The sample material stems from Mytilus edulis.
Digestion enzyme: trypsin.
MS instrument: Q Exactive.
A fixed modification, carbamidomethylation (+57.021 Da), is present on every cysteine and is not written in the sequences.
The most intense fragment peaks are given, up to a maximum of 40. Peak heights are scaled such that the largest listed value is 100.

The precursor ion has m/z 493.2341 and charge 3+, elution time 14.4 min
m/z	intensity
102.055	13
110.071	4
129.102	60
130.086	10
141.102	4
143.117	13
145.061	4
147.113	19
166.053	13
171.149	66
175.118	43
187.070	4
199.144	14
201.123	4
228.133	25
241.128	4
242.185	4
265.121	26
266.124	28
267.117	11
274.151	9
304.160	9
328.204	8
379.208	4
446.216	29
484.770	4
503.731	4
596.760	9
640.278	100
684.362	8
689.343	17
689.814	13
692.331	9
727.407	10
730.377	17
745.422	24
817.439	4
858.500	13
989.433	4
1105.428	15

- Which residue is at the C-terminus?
  That is arginine (R).

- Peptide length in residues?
  Peptide length = 13 residues.

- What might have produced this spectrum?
  VVSGEDTQDRTDR
Confidence: 99%

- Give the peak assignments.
  640.278 → y11++
171.149 → a2+
175.118 → y1+
446.216 → y7++
199.144 → b2+
689.814 → y12++
102.055 → E immonium
274.151 → y4++
596.760 → y10++
145.061 → SG internal
503.731 → y8++
187.070 → GE internal
989.433 → y8-NH3+

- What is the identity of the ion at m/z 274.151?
  m/z 274.151 is assigned as y4++, that is, the last 4 residues (RTDR), charge 2+.

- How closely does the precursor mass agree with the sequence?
  From the calculated m/z, 493.2341, an error of 0.0 ppm follows.

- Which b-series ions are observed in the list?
  b2.

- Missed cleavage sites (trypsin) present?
  missed=1; after R10.